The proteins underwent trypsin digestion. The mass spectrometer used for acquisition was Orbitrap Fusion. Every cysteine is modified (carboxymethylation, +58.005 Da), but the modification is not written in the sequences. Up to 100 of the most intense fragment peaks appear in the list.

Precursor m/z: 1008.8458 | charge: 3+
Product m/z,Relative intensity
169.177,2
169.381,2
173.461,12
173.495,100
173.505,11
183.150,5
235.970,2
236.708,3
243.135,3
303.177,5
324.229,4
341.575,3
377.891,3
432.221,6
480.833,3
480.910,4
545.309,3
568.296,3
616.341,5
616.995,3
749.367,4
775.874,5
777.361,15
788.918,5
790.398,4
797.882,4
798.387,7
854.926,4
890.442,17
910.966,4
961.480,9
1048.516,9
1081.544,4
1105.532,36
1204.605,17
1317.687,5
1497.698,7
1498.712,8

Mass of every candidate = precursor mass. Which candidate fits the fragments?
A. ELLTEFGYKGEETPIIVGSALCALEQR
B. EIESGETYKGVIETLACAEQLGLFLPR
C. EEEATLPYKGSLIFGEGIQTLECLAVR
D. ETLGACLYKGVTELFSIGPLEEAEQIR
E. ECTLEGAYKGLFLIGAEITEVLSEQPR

Answer: A
How many b and y ions does each candidate match? 18 for A, 2 for B, 0 for C, 2 for D and 0 for E.

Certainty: 99%
Labelled peaks: {"b2": 243.135, "y2": 303.177, "internal PII": 324.229, "y3": 432.221, "y4": 545.309, "b5-H2O": 568.296, "y5": 616.341, "b13++": 749.367, "y6": 777.361, "b7": 790.398, "b14++": 797.882, "b14++ iso1": 798.387, "y7": 890.442, "b16++": 910.966, "y8": 961.480, "y9": 1048.516, "b9": 1081.544, "y10": 1105.532, "y11": 1204.605, "y12": 1317.687, "b13": 1497.698, "b13 iso1": 1498.712}